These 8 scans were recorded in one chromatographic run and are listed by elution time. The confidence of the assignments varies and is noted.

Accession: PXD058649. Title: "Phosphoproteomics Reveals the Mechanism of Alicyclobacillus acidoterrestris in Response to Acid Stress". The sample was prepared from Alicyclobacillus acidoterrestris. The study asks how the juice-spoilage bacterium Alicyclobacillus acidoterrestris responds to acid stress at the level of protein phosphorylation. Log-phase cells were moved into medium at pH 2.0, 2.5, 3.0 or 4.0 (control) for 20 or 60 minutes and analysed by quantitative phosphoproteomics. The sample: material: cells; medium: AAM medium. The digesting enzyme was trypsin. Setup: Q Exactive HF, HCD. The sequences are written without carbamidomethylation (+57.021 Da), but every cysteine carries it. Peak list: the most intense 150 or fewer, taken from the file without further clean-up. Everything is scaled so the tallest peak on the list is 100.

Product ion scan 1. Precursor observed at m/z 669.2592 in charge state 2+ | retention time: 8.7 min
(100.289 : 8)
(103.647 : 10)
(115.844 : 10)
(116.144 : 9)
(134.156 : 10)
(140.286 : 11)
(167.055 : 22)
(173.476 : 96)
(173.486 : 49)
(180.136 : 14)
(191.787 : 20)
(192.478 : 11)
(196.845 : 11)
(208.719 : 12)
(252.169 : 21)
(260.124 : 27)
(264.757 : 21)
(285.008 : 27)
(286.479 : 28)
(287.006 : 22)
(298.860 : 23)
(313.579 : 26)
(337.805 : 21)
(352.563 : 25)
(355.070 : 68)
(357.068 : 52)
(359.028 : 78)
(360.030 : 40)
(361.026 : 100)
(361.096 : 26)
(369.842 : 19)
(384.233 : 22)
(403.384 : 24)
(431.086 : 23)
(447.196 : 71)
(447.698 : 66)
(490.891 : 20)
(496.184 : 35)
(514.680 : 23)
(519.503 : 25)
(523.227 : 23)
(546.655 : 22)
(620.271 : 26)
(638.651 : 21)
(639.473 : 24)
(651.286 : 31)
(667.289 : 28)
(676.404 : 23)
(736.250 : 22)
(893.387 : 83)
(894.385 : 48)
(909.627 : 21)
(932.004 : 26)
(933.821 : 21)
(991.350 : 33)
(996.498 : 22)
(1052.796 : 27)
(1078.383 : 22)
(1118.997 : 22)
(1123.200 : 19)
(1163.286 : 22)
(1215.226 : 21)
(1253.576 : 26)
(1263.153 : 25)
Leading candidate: SATSPEGGDS[Phospho]RGH
Posterior probability: 0.50
Alternative assignments: nothing close
Assigned peaks: 260.12 b3, 447.20 y9-H3PO4++, 447.70 y9-H3PO4++ isotope, 496.18 y9++, 620.27 p-H3PO4++, 667.29 y7-H3PO4, 893.39 y9-H3PO4, 894.39 y9-H3PO4 isotope, 991.35 y9, 1078.38 y10

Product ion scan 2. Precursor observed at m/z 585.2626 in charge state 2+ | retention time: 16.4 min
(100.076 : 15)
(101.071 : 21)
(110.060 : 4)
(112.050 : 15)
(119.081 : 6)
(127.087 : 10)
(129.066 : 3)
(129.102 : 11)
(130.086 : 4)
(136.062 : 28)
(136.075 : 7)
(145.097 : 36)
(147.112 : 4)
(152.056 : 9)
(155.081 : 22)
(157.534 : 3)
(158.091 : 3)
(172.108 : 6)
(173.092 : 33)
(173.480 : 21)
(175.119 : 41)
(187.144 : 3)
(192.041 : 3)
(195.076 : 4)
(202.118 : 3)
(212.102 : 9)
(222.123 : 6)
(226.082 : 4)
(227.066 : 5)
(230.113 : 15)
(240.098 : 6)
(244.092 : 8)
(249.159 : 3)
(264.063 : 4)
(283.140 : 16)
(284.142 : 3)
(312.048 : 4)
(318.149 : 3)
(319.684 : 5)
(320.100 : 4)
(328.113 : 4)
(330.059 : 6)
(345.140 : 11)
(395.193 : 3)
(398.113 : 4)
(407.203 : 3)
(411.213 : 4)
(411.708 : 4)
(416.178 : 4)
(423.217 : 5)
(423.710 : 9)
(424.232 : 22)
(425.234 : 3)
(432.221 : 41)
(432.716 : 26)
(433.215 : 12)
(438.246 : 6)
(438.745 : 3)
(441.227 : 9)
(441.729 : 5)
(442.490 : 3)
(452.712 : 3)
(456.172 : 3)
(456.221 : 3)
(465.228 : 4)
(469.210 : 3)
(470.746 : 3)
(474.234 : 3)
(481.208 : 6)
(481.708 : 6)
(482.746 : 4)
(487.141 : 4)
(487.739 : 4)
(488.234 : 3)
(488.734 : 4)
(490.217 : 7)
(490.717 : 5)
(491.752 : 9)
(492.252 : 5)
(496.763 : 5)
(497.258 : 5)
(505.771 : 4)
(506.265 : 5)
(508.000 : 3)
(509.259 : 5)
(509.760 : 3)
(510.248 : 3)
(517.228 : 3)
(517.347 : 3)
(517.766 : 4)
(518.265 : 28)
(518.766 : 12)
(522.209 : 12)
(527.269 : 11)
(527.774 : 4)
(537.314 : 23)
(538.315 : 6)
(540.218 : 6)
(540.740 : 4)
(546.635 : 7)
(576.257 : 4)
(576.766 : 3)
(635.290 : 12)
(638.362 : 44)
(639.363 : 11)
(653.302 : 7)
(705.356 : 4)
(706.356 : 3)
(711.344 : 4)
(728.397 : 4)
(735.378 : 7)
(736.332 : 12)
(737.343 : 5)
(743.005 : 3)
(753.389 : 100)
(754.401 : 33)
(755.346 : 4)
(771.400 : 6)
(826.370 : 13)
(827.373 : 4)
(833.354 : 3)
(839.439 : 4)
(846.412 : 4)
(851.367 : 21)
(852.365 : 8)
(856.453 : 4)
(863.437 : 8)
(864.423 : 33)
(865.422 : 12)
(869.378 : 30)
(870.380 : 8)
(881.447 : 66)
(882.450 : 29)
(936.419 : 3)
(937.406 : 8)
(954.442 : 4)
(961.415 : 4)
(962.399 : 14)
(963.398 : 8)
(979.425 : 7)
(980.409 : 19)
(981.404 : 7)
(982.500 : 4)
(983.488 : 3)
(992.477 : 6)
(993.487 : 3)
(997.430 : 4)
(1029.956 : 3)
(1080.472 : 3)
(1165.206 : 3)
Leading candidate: GKDTDM[Oxidation]MVEK
Posterior probability: 0.30
Alternative assignments: nothing close
Assigned peaks: 129.10 y1-H2O, 130.09 y1-NH3, 147.11 y1, 283.14 b3-H2O, 284.14 b3-H2O isotope, 318.15 y5-H2O++, 506.27 y4, 517.23 b5, 576.26 p-H2O++, 635.29 y5-H2O, 653.30 y5, 851.37 y7-H2O, 852.37 y7-H2O isotope, 869.38 y7, 870.38 y7 isotope

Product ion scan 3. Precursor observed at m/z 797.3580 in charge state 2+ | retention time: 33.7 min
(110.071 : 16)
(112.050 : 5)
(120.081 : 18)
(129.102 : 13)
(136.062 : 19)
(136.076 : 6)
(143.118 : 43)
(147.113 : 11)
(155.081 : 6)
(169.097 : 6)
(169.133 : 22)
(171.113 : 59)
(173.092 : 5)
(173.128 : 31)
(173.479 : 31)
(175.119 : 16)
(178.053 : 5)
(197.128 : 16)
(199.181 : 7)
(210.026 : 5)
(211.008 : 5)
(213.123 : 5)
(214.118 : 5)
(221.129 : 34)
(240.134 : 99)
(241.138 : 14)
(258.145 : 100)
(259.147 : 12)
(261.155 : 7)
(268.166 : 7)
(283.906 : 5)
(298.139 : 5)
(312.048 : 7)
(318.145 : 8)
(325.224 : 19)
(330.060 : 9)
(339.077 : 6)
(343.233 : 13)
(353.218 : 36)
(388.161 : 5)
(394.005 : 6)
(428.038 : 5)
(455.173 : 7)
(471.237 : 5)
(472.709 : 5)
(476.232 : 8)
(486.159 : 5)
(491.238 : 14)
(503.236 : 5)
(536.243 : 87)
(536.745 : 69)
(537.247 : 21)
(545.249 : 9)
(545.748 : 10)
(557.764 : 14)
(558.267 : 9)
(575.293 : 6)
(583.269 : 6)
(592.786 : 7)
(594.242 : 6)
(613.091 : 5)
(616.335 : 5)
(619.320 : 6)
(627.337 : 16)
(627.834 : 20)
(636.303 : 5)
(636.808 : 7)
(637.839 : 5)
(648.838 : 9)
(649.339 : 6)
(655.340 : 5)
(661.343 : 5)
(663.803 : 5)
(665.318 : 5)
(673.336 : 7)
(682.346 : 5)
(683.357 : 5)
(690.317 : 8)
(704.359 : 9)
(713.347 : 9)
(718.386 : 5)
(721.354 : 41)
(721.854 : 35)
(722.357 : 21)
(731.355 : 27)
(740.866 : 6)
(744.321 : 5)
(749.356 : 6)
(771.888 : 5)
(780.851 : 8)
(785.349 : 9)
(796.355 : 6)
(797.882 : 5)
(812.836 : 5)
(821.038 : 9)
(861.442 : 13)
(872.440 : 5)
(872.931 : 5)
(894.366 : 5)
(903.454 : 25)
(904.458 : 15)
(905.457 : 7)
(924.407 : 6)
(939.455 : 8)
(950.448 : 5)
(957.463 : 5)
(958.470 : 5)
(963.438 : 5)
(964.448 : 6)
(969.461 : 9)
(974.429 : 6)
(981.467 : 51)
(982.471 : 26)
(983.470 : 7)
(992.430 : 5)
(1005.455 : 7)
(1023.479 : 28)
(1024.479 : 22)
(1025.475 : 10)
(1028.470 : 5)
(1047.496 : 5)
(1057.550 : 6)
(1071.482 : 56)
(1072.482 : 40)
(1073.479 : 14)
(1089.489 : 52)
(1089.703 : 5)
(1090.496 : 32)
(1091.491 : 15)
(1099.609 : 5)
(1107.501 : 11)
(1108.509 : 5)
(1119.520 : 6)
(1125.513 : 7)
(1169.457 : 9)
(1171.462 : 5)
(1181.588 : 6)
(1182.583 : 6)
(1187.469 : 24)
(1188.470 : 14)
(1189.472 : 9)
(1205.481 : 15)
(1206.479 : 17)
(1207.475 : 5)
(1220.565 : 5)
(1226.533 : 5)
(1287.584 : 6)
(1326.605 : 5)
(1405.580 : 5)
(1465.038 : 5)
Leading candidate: unidentified

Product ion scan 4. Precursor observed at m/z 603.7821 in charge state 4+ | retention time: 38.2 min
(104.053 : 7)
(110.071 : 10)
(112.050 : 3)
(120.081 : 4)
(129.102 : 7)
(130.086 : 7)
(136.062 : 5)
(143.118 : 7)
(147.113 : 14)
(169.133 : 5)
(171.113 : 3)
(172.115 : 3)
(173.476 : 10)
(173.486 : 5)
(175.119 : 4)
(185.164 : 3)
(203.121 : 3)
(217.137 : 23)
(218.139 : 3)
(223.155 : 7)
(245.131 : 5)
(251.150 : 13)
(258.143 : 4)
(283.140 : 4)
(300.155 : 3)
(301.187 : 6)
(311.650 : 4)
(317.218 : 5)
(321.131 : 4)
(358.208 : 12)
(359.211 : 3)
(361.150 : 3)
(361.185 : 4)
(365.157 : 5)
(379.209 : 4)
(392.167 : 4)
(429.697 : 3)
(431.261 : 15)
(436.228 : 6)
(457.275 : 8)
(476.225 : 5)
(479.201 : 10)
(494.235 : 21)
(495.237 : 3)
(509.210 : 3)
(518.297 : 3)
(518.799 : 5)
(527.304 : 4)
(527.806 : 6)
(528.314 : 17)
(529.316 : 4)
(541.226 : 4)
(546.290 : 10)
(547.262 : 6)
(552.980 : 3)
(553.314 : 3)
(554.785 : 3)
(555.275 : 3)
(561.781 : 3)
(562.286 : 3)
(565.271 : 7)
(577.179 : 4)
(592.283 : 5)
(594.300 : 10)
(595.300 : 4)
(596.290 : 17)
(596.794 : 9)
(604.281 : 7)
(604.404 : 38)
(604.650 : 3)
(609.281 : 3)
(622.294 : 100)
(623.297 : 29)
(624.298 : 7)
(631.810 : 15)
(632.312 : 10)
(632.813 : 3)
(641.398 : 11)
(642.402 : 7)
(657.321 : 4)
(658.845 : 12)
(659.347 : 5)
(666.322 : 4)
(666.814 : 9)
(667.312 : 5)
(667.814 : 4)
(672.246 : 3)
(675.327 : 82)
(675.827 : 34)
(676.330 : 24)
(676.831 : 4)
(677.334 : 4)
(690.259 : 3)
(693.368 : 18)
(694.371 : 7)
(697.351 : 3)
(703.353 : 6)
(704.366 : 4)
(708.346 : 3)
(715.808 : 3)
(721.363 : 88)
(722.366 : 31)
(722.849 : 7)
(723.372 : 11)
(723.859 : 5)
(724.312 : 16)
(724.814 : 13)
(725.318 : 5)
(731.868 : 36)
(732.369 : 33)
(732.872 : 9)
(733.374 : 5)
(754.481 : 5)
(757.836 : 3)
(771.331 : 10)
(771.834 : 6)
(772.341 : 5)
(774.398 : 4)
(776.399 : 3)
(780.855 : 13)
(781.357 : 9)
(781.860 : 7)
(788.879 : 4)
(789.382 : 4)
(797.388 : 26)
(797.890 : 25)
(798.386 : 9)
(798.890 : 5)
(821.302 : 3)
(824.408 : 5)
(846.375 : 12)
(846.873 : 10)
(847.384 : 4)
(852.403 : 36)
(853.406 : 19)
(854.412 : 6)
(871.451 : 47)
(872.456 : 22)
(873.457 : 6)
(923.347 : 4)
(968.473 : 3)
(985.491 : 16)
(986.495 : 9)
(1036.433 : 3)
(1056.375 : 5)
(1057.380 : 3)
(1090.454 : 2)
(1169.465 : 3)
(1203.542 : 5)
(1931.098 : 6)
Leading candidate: HLGADAGVMISAS[Phospho]HNPVEDNGIK
Posterior probability: 0.98
Alternative assignments: nothing close
Assigned peaks: 104.05 imm M, 110.07 imm H, 129.10 y1-H2O, 130.09 y1-NH3, 143.12 int LG-CO, 147.11 y1, 171.11 int LG, 217.14 int MI-CO, 218.14 int MI-CO isotope, 223.16 a2, 245.13 int MI, 251.15 b2, 283.14 b6++, 311.65 b7++, 317.22 y3, 361.19 b8++, 379.21 b4, 431.26 y4, 436.23 y8++, 476.23 b5-H2O, 494.24 b5, 495.24 b5 isotope, 546.29 y5, 547.26 b6-H2O, 561.78 y10++, 562.29 y10++ isotope, 565.27 b6, 594.30 a7, 595.30 a7 isotope, 596.29 y11-H3PO4++, 596.79 y11-H3PO4++ isotope, 622.29 b7, 623.30 b7 isotope, 624.30 b7 2nd isotope, 631.81 y12-H3PO4++, 632.31 y12-H3PO4++ isotope, 632.81 y12-H3PO4++ 2nd isotope, 657.32 y6-H2O, 675.33 y6, 676.33 y6 isotope, 677.33 y6 2nd isotope, 693.37 a8, 694.37 a8 isotope, 703.35 b8-H2O, 721.36 b8, 722.37 b8 isotope, 723.37 b8 2nd isotope, 724.31 y13++, 724.81 y13++ isotope, 725.32 y13++ 2nd isotope, 731.87 y14-H3PO4++, 732.37 y14-H3PO4++ isotope, 732.87 y14-H3PO4++ 2nd isotope, 733.37 y14-H3PO4++ 3rd isotope, 771.33 b15++, 771.83 b15++ isotope, 772.34 b15++ 2nd isotope, 774.40 y7, 780.86 y14++, 781.36 y14++ isotope, 781.86 y14++ 2nd isotope, 797.39 y15-H3PO4++, 797.89 y15-H3PO4++ isotope, 798.39 y15-H3PO4++ 2nd isotope, 798.89 y15-H3PO4++ 3rd isotope, 824.41 a9, 846.38 y15++, 846.87 y15++ isotope, 852.40 b9, 853.41 b9 isotope, 854.41 b9 2nd isotope, 871.45 y8, 872.46 y8 isotope, 873.46 y8 2nd isotope, 968.47 y9-NH3, 985.49 y9, 986.50 y9 isotope

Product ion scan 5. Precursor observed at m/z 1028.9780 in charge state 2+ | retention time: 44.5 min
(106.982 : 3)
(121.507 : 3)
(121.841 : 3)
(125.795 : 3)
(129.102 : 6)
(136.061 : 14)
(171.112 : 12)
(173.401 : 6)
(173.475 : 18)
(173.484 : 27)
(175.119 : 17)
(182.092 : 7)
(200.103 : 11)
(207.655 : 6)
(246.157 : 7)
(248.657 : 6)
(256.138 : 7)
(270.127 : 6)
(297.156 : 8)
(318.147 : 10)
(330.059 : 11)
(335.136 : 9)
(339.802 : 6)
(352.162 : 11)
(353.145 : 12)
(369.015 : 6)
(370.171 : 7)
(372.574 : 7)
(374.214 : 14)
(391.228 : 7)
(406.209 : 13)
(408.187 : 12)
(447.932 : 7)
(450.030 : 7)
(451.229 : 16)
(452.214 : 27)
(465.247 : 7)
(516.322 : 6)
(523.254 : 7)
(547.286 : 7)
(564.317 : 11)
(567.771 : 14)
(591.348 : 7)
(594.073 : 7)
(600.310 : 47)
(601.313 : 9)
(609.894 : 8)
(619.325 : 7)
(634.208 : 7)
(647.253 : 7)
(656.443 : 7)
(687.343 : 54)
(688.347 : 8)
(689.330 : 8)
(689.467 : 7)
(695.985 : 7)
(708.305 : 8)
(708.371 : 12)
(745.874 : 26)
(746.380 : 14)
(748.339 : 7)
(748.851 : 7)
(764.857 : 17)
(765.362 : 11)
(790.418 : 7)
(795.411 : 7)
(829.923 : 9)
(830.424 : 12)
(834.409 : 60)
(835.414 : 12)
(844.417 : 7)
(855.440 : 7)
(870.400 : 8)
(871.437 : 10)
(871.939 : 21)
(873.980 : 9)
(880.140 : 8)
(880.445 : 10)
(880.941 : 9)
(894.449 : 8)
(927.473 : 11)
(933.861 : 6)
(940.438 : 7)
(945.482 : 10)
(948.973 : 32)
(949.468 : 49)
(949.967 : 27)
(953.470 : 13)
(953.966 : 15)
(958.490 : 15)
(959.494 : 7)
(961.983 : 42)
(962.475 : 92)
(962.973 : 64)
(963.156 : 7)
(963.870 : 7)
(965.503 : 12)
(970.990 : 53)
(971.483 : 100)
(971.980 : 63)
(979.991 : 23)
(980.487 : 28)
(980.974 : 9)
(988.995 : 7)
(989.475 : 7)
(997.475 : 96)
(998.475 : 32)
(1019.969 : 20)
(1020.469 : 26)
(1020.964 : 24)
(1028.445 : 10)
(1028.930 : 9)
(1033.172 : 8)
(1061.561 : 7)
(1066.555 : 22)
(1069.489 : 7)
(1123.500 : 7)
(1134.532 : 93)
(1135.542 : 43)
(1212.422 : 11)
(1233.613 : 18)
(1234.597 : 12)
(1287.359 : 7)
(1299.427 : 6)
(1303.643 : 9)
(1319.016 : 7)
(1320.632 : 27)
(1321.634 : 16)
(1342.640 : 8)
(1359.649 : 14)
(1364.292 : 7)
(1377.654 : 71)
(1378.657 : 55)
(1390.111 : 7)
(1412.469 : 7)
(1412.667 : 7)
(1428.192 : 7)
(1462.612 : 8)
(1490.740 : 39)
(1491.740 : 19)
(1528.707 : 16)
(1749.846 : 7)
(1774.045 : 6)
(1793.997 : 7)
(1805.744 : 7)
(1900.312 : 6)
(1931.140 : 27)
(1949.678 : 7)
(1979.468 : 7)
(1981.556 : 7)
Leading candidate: QATS[Phospho]VLGSVHYFSPEQAR
Posterior probability: 0.85
Alternative assignments: QAT[Phospho]SVLGSVHYFSPEQAR - 0.10
Assigned peaks under the best match: 175.12 y1, 182.09 b2-H2O, 200.10 b2, 246.16 y2, 370.17 b4-H3PO4, 374.21 y3, 567.77 y9++, 600.31 y5, 601.31 y5 isotope, 687.34 y6, 688.35 y6 isotope, 689.33 y12++, 745.87 y13++, 746.38 y13++ isotope, 795.41 y14++, 829.92 y15-H3PO4++, 830.42 y15-H3PO4++ isotope, 834.41 y7, 835.41 y7 isotope, 870.40 y15-NH3++, 880.45 y16-H3PO4++, 880.94 y16-H3PO4++ isotope, 979.99 p-H3PO4++, 980.49 p-H3PO4++ isotope, 997.48 y8, 998.48 y8 isotope, 1019.97 p-H2O++, 1020.47 p-H2O++ isotope, 1020.96 p-H2O++ 2nd isotope, 1134.53 y9, 1135.54 y9 isotope, 1320.63 y11, 1321.63 y11 isotope, 1377.65 y12, 1378.66 y12 isotope, 1490.74 y13, 1491.74 y13 isotope

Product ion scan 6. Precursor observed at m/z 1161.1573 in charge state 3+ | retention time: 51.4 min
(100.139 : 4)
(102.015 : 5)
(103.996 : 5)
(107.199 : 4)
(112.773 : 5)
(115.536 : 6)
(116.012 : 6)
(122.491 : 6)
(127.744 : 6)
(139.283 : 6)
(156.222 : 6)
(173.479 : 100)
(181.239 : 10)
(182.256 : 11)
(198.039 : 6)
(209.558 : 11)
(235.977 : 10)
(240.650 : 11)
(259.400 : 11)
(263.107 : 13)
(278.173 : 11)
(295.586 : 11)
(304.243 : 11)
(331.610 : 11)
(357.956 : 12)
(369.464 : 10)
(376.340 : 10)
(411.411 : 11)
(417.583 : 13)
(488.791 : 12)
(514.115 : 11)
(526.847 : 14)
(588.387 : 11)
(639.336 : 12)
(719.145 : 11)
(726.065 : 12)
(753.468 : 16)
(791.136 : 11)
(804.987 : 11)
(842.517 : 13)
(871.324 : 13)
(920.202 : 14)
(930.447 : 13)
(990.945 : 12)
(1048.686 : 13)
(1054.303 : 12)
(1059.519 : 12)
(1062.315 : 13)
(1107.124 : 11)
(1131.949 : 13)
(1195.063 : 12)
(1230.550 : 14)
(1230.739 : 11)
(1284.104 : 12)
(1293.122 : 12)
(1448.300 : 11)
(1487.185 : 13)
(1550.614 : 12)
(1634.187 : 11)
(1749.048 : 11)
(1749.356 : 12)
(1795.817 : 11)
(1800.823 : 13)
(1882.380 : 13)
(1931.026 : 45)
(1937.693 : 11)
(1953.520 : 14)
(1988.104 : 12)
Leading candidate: unassigned

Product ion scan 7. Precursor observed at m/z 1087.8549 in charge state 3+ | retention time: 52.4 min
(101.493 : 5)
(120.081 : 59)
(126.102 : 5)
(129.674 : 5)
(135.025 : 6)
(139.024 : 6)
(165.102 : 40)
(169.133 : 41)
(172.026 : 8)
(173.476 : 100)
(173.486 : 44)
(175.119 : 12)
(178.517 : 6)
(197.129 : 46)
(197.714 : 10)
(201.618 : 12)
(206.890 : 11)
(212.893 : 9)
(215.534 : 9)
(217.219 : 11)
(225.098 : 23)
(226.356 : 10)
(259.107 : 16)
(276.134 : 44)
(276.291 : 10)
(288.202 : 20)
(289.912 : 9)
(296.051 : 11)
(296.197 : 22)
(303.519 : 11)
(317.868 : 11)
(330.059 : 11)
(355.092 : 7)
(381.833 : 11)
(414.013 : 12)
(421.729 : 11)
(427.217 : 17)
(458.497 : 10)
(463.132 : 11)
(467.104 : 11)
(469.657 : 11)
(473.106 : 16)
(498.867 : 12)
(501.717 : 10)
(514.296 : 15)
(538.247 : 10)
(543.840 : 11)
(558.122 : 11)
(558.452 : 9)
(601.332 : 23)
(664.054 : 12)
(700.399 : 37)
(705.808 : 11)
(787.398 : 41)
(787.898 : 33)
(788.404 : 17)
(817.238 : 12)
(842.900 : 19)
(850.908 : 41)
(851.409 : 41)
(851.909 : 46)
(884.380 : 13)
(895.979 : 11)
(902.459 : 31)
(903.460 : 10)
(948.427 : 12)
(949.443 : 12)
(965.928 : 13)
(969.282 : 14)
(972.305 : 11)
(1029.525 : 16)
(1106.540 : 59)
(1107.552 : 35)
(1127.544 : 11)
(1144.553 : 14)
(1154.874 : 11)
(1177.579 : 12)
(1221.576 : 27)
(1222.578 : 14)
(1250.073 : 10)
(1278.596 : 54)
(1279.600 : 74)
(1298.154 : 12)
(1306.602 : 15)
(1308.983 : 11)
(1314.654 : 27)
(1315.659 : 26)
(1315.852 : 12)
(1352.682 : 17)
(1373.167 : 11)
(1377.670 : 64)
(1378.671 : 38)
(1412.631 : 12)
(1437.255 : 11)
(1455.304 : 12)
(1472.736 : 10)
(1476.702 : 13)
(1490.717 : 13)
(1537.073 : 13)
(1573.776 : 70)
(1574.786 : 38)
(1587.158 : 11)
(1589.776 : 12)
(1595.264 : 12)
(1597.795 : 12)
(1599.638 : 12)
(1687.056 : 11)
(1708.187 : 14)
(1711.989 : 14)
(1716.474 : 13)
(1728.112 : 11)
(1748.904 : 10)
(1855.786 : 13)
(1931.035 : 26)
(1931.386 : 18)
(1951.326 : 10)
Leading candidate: no peptide assigned

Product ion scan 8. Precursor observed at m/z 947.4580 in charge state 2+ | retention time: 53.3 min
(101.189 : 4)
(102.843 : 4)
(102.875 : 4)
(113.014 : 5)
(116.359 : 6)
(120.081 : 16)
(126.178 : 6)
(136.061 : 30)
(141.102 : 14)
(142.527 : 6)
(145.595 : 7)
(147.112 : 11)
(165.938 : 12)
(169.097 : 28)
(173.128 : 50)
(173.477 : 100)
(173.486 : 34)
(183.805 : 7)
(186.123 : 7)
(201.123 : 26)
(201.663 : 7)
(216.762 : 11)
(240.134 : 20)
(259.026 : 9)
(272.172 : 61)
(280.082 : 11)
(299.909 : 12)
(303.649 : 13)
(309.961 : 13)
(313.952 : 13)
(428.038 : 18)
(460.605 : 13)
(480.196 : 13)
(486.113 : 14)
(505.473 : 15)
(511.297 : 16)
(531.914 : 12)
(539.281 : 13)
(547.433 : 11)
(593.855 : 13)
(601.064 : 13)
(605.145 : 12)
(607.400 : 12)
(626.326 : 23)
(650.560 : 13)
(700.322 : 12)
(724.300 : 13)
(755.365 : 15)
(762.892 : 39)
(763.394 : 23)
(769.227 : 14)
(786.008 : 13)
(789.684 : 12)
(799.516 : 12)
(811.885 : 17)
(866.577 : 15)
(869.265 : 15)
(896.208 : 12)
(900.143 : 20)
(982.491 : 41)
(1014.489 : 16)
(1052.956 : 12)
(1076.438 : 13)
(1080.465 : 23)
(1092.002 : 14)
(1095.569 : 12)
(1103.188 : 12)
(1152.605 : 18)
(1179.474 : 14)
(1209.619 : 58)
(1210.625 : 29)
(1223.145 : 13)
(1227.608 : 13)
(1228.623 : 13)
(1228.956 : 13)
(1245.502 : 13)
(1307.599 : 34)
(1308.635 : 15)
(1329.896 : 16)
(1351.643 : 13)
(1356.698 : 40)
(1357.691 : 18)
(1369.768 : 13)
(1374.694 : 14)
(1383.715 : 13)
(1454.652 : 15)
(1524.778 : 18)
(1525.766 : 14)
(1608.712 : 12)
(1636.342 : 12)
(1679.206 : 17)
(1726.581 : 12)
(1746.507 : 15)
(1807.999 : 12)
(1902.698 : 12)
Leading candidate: SIAPAFGGINLEDIGS[Phospho]PR
Posterior probability: 0.99
Alternative assignments: nothing close
Assigned peaks: 120.08 imm F, 173.13 a2, 201.12 b2, 240.13 int APA, 272.17 y2, 511.30 y5-H3PO4, 626.33 b7-H2O, 724.30 y6, 755.37 y7-H3PO4, 762.89 y15-H3PO4++, 763.39 y15-H3PO4++ isotope, 811.89 y15++, 982.49 y9-H3PO4, 1080.47 y9, 1095.57 y10-H3PO4, 1152.61 b12-H2O, 1209.62 y12-H3PO4, 1210.63 y12-H3PO4 isotope, 1307.60 y12, 1356.70 y13-H3PO4, 1357.69 y13-H3PO4 isotope, 1454.65 y13, 1524.78 b16-H3PO4